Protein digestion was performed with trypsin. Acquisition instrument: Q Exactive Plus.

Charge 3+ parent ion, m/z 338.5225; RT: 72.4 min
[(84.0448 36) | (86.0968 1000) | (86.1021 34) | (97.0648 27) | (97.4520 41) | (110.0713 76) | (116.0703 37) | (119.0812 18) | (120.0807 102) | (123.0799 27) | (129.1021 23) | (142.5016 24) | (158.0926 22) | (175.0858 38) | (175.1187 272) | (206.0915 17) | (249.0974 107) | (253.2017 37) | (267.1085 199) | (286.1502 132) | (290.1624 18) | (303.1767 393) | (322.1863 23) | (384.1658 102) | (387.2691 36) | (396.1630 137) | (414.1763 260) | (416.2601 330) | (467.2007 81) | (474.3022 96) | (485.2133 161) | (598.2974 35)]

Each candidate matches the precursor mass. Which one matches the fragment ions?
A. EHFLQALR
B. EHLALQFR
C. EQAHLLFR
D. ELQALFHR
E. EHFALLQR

Option E, EHFALLQR.

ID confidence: very strong, 99%
Peak identities: [(175.1187, "y1"), (303.1767, "y2"), (416.2601, "y3"), (267.1085, "b2"), (414.1763, "b3"), (485.2133, "b4"), (598.2974, "b5"), (158.0926, "y1-NH3"), (286.1502, "y2-NH3"), (249.0974, "b2-H2O"), (396.1630, "b3-H2O"), (467.2007, "b4-H2O"), (84.0448, "imm E-H2O"), (86.0968, "imm L/I"), (110.0713, "imm H"), (120.0807, "imm F")]